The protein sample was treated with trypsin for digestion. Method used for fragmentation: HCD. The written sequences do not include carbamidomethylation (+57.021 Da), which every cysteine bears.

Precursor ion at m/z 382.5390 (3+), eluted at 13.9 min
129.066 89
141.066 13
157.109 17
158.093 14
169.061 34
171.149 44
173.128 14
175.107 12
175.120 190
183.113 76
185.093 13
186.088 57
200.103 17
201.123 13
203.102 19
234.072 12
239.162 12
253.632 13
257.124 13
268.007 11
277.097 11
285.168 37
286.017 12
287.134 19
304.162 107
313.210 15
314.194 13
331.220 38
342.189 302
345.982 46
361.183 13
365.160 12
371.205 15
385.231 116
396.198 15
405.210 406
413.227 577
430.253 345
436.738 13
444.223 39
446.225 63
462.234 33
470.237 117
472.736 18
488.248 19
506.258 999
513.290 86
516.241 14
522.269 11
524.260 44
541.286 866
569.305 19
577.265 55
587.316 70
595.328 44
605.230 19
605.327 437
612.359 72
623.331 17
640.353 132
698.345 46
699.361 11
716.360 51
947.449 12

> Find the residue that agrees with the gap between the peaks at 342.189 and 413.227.
The gap equals 71.038 and corresponds to alanine (A), which has a residue mass of 71.037.

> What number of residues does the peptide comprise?
Residue count: 10.

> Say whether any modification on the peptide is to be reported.
The answer is no.

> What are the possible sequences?
RQGAQVTTER, probability 99%

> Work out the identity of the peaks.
{"129.066": "int. GA", "157.109": "y1-H2O+", "158.093": "y1-NH3+", "173.128": "int. VT-CO", "175.107": "int. TT-CO", "175.120": "y1+", "183.113": "int. VT-H2O", "185.093": "int. TT-H2O", "186.088": "int. QG", "200.103": "int. AQ", "201.123": "int. VT", "203.102": "int. TT", "253.632": "y4++", "257.124": "int. QGA", "285.168": "b2+", "287.134": "y2-NH3+", "304.162": "y2+", "314.194": "a3+", "342.189": "b3+", "371.205": "b7++", "385.231": "a4+", "396.198": "b4-NH3+", "405.210": "y3+", "413.227": "b4+", "488.248": "y4-H2O+", "506.258": "y4+", "513.290": "a5+", "524.260": "b5-NH3+", "541.286": "b5+", "587.316": "y5-H2O+", "605.327": "y5+", "612.359": "a6+", "623.331": "b6-NH3+", "640.353": "b6+", "716.360": "y6-NH3+"}